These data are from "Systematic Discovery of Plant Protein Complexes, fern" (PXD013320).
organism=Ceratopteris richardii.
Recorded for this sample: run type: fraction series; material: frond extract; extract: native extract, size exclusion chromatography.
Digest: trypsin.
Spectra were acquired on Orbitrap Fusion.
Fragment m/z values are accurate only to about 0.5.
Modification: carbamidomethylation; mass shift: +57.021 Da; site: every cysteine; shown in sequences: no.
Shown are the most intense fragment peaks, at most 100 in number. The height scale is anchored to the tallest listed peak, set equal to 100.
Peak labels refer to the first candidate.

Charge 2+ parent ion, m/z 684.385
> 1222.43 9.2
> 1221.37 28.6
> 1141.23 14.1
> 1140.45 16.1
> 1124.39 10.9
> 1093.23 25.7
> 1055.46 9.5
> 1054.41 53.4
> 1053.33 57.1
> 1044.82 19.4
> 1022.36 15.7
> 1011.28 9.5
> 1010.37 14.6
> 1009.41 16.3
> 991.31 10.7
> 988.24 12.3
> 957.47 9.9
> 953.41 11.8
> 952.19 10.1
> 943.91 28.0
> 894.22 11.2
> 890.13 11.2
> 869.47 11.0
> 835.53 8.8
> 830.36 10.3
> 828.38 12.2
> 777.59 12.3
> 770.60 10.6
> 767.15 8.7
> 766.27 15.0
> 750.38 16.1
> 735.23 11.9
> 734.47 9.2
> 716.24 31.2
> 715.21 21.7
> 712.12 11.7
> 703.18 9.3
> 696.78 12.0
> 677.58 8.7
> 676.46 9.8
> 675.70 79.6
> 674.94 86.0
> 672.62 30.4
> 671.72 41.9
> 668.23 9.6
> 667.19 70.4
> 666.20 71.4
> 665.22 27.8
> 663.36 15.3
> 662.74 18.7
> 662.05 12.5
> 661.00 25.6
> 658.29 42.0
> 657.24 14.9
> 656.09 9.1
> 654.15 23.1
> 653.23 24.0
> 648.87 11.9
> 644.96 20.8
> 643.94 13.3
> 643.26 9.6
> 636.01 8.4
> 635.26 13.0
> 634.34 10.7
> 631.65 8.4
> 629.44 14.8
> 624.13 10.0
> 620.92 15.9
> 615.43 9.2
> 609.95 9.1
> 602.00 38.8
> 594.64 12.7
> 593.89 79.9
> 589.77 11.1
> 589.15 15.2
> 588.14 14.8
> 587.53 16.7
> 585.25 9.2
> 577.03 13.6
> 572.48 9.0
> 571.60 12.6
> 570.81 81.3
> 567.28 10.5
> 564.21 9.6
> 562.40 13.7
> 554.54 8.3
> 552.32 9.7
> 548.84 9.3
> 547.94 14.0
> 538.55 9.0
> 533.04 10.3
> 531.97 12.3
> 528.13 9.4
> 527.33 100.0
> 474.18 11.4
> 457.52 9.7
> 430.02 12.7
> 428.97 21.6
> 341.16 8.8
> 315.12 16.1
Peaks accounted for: 315.12 [b4] | 474.18 [y4] | 527.33 [y9(2+)] | 570.81 [y10(2+)] | 602.00 [y5] | 653.23 [b7] | 674.94 [parent-H2O(2+)] | 715.21 [y6] | 766.27 [b8] | 767.15 [b8 isotope] | 828.38 [y7] | 894.22 [b9] | 1022.36 [b10] | 1053.33 [y9] | 1093.23 [b11] | 1140.45 [y10] | 1221.37 [b12] | 1222.43 [b12 isotope]
Rank 1: GAVSPQLLQQAQK
How sure: near certain, 99%
Modified residues: none
Chemical formula: C59H102N18O19
Matched intensity: 29%
Bonds covered: 9 of 12
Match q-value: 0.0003
Neutral mass: 1366.755 Da